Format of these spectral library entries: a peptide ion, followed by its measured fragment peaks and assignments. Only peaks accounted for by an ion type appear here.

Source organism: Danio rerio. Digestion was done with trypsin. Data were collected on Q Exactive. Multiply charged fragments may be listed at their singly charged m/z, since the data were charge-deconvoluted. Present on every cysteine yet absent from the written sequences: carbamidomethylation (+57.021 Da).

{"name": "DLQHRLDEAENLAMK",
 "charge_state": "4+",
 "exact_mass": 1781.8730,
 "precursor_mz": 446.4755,
 "mz": [1007.490, 1078.526, 878.447, 147.113, 349.190, 1207.568, 278.153, 1321.609, 129.102, 201.123, 130.086, 102.055, 104.053, 979.495, 157.133, 1303.600, 1060.510, 200.139, 101.071, 559.291, 576.317, 185.128, 462.272, 229.118, 228.134, 650.332, 110.072, 495.742, 495.242, 522.275, 299.172, 260.142, 231.641, 201.088, 688.328, 317.159, 325.672, 242.149, 382.214, 431.217, 385.217],
 "intensity": [999, 969, 670, 648, 586, 576, 538, 443, 379, 379, 338, 328, 214, 199, 177, 174, 135, 130, 129, 108, 105, 96, 90, 85, 81, 69, 65, 60, 53, 51, 44, 43, 34, 34, 33, 30, 30, 28, 28, 27, 24],
 "assignment": ["b8", "b9", "b7", "y1", "y3", "b10", "y2", "b11", "y1-H2O", "a2", "y1-NH3", "immonium E", "immonium M", "a8", "internal-LA-CO", "b11-H2O", "b9-H2O", "internal-NL-CO", "immonium Q", "y5-NH3", "y5", "internal-LA", "y4", "b2", "internal-NL", "b5", "immonium H", "b8-H2O++ M+1", "b8-H2O++", "internal-HRLD", "internal-NLA", "y2-H2O", "y4++", "internal-EA", "y6-NH3", "b5-NH3++", "b5++", "internal-LQ", "b6++", "b7-NH3++", "internal-RLD"]}
Match probability: 0.98

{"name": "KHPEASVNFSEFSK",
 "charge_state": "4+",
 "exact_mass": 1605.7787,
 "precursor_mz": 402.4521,
 "mz": [120.081, 129.102, 147.113, 234.145, 597.283, 650.327, 381.212, 130.086, 510.254, 187.108, 110.071, 102.055, 721.398, 217.081, 216.134, 298.139, 159.112, 199.108, 266.161, 249.135, 385.169, 227.103, 492.239, 316.661, 366.193, 749.391, 235.110, 432.224, 217.118, 214.117, 189.087],
 "intensity": [999, 296, 293, 258, 201, 195, 182, 141, 126, 120, 106, 82, 81, 63, 57, 57, 54, 54, 53, 52, 49, 47, 44, 40, 36, 35, 30, 28, 19, 19, 18],
 "assignment": ["immonium F", "y1-H2O", "y1", "y2", "y5", "b6", "y3", "y1-NH3", "y4", "internal-SV", "immonium H", "immonium E", "a7", "internal-SE", "y2-H2O", "internal-PEA", "internal-SV-CO", "internal-PE-CO", "b2", "b2-NH3", "internal-PEAS", "internal-PE", "y4-H2O", "b6-H2O++", "b7-H2O++", "b7", "internal-FS", "b8++", "y2-NH3", "internal-VN", "internal-SE-CO"]}
Match probability: 0.99

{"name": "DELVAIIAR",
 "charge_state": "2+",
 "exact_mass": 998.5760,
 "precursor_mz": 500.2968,
 "mz": [245.077, 543.360, 642.429, 217.082, 755.509, 358.160, 102.055, 472.323, 175.119, 359.240, 284.196, 246.156, 342.212],
 "intensity": [999, 750, 593, 460, 352, 267, 233, 149, 146, 92, 76, 71, 67],
 "assignment": ["b2", "y5", "y6", "a2", "y7", "b3", "immonium E", "y4", "y1", "y3", "internal-LVA", "y2", "y3-NH3"]}
Match probability: 0.99

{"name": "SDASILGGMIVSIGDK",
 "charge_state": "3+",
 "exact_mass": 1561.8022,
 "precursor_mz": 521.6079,
 "mz": [618.345, 519.277, 319.161, 104.053, 203.066, 731.429, 173.128, 343.124, 147.113, 432.245, 129.103, 201.123, 976.513, 274.103, 456.207, 262.140, 185.164, 175.071, 130.086, 701.344, 254.150, 361.135, 683.331, 213.160, 228.135, 474.218, 569.294, 199.180, 246.090, 359.175, 272.161, 187.108, 115.050, 227.175, 171.113, 600.335, 159.077, 862.463, 131.081, 143.117],
 "intensity": [999, 812, 509, 381, 378, 342, 244, 231, 220, 185, 177, 172, 160, 152, 145, 138, 130, 123, 114, 101, 80, 80, 76, 64, 56, 55, 51, 51, 50, 50, 47, 45, 45, 38, 38, 36, 35, 32, 31, 31],
 "assignment": ["y6", "y5", "y3", "immonium M", "b2", "y7", "internal-SI-CO", "b4-H2O", "y1", "y4", "y1-H2O", "internal-SI", "y10", "b3", "b5-H2O", "y2", "internal-IV-CO", "a2", "y1-NH3", "b8", "internal-ASI-H2O", "b4", "b8-H2O", "internal-IV", "internal-LGG", "b5", "b6-H2O", "internal-IL-CO", "internal-GGM", "internal-LGGM", "internal-ASI", "internal-VS", "internal-GG", "internal-IL", "internal-LG", "y6-H2O", "internal-AS", "y8", "internal-AS-CO", "internal-LG-CO"]}
Match probability: 0.99

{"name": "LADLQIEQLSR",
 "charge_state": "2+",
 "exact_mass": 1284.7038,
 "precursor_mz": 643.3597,
 "mz": [300.155, 745.419, 873.477, 632.335, 1101.588, 157.133, 185.128, 986.560, 503.292, 201.123, 856.453, 262.151, 1172.623, 242.150, 385.244, 175.119, 375.233, 229.118, 357.177, 413.240, 541.297, 101.071, 855.468, 102.055, 214.154, 614.322, 371.192, 258.108, 173.128, 245.125, 187.071, 470.257, 355.234, 485.277, 524.271, 240.098, 353.182, 728.386, 183.113, 513.305, 358.211, 615.308],
 "intensity": [999, 929, 751, 630, 534, 465, 404, 274, 248, 239, 221, 174, 172, 169, 158, 123, 120, 120, 107, 100, 95, 91, 90, 57, 39, 39, 35, 32, 32, 29, 27, 26, 24, 23, 22, 19, 19, 18, 17, 15, 15, 14],
 "assignment": ["b3", "y6", "y7", "y5", "y9", "a2", "b2", "y8", "y4", "internal-LS", "y7-NH3", "y2", "y10", "internal-LQ", "a4", "y1", "y3", "internal-DL", "internal-DLQ", "b4", "b5", "immonium Q", "y7-H2O", "immonium E", "internal-LQ-CO", "y5-H2O", "internal-QIE", "internal-EQ", "internal-LS-CO", "y2-NH3", "internal-AD", "internal-DLQI", "internal-LQI", "y4-H2O", "b5-NH3", "internal-EQ-H2O", "internal-QIE-H2O", "y6-NH3", "internal-LS-H2O", "a5", "y3-NH3", "y5-NH3"]}
Match probability: 0.99